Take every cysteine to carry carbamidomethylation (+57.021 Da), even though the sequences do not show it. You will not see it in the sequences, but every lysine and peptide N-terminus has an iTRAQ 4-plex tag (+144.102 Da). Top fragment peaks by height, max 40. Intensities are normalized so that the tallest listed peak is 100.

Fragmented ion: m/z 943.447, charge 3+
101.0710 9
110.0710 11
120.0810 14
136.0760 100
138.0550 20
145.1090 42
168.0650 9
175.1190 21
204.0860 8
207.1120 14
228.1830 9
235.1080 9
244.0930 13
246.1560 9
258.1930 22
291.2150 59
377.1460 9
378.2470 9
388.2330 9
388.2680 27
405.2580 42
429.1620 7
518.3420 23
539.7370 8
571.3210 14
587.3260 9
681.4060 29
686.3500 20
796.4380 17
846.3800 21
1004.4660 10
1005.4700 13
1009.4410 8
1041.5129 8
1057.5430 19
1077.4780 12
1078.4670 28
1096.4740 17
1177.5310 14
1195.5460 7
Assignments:
y1: 291.2150
y2: 405.2580
y3: 518.3420
y4: 681.4060
y5: 796.4380
y7: 1057.5430
b1: 258.1930
b4: 571.3210
b5: 686.3500
b6: 846.3800
b7: 1009.4410
b8: 1096.4740
b9: 1195.5460
y2-NH3: 388.2330
b8-H2O: 1078.4670
b9-H2O: 1177.5310
internal YA-CO: 207.1120
internal YA: 235.1080
internal DQ: 244.0930
internal NFD: 377.1460
internal PSEN(+0.98): 429.1620
imm Q: 101.0710
imm F: 120.0810
imm Y: 136.0760
tag ion: 145.1090
Candidate: IPSEN(+0.98)CYSVYADQVNFDYLNK (0.99)
Elemental formula: C121[13C]6H186N28[15N]2O41S
Theoretical neutral mass: 2827.3254 Da
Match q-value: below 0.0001
Organism: Mus musculus
Neutral mass: 2827.319 Da
Residues the ladder does not order: P2-E4, Y10-V14, N15-F16

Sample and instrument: Material from Mus musculus was analysed. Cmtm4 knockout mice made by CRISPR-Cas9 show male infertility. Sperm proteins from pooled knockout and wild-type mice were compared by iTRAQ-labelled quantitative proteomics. Recorded for this sample: material: sperm; itraq mix: Cmtm4 knockout and wild type. The peptides come from proteins digested with trypsin. Source instrument: Q Exactive.